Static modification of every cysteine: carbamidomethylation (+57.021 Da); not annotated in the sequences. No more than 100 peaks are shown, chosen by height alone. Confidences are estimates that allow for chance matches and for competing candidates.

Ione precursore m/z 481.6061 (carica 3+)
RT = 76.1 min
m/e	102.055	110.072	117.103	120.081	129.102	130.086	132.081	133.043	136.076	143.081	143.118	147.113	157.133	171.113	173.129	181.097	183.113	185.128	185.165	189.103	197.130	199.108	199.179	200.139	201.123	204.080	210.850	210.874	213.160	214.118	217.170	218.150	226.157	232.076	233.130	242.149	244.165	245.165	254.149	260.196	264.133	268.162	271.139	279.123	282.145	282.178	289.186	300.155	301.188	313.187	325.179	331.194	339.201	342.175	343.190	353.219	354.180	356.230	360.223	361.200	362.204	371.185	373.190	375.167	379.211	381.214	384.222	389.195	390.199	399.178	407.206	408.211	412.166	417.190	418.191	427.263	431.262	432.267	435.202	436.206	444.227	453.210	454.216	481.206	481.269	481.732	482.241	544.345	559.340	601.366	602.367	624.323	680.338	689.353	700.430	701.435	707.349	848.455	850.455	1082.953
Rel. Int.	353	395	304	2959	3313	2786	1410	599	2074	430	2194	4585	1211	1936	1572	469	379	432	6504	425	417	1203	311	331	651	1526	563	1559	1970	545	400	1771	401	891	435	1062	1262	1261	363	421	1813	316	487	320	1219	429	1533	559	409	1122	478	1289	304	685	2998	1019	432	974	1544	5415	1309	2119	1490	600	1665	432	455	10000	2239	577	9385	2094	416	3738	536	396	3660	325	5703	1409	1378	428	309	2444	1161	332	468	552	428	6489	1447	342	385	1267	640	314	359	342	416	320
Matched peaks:
y1-H2O	129.102
y1-NH3	130.086
imm C(cam)	133.043
y1	147.113
a2	185.165
y2-H2O	200.139
y2-NH3	201.123
b2	213.160
internal AAA	214.118
y2	218.150
internal GIA	242.149
internal PTT-H2O	282.145
y3	289.186
internal PTT	300.155
y7^2	301.188
internal GIAA	313.187
y4	360.223
b3	373.190
y5	431.262
y5 13C	432.267
b4	444.227
y6	544.345
y7	601.366
y7 13C	602.367
y8	700.430
y8 13C	701.435
Proposed peptide: VICAPTTVGIAAAAK (confidence 0.99)
Modifications: only the fixed ones | Precursor error: +0.1 ppm | Share of listed intensity explained: 33% | Bond coverage: 11 of 14 | Measured neutral mass: 1441.796 Da | Residues the ladder does not order: V1-I2, P5-T7

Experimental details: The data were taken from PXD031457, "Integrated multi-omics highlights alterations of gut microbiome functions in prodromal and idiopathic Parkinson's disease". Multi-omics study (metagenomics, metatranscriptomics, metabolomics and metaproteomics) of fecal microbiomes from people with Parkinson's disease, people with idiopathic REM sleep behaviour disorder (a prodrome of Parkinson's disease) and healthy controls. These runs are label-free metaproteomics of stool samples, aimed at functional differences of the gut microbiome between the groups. Sample details: organism: human gut metagenome; material: feces; clinical group: idiopathic REM sleep behaviour disorder. Proteolysis: trypsin. Analysis was carried out on Q Exactive HF.